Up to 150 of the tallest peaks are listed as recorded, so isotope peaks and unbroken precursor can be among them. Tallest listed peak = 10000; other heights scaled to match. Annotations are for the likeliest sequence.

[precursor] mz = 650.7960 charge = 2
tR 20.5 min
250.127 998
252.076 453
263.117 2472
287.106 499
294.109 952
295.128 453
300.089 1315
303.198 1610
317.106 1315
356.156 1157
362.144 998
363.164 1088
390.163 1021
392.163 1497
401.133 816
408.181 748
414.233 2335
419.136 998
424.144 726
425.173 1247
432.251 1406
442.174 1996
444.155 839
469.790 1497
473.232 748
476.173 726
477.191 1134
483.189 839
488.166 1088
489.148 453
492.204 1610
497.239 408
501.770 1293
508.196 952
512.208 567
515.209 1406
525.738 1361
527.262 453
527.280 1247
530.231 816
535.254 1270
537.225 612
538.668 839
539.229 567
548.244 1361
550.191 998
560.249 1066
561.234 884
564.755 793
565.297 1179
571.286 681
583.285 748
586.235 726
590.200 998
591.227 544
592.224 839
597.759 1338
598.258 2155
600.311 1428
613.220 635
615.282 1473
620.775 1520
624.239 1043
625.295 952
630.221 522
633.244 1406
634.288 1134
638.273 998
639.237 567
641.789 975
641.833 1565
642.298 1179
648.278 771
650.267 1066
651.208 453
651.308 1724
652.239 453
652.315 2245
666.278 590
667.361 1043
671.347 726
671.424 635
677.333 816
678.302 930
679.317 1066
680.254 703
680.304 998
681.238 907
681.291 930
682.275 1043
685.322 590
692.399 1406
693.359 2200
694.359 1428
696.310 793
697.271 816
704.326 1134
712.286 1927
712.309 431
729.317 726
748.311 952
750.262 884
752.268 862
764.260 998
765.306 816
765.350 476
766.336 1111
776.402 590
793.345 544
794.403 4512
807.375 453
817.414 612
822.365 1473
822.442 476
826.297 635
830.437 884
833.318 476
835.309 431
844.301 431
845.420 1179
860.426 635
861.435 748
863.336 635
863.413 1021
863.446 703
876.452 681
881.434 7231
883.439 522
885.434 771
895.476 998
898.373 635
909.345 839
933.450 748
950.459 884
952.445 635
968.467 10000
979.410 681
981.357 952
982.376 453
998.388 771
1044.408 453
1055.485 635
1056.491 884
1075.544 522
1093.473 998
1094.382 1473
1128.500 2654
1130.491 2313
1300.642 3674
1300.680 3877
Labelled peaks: 303.20 y3 +VGK, 432.25 y4 +E, 693.36 y6 +NF, 794.40 y7 +T, 881.43 y8 +S, 968.47 y9 +S, 1128.50 y10 +C(+57.02), 564.76 y10^2+, 615.28 y11^2+ +T, 998.39 b9, 414.23 y4-H2O, 776.40 y7-H2O, 863.41 y8-H2O, 950.46 y9-H2O, 981.36 b9-NH3, 641.79 precursor-H2O^2+, 363.16 internal-TNF, 390.16 internal-SSTN, 694.36 y6 isotope
Best candidate: ATC(+57.02)SSTNFEVGK [99%]
Chemical formula: C53H85N15O21S | Monoisotopic mass: 1299.5765 Da | Precursor mass error: +0.7 ppm | Bond coverage: 8 of 11

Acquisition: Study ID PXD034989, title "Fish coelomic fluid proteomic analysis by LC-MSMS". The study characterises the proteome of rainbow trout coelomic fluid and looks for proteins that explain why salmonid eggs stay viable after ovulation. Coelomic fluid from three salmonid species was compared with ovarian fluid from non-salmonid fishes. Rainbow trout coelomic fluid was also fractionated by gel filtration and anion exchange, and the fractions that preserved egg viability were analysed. The digest was prepared with trypsin. Measurements were performed with timsTOF Pro as the instrument.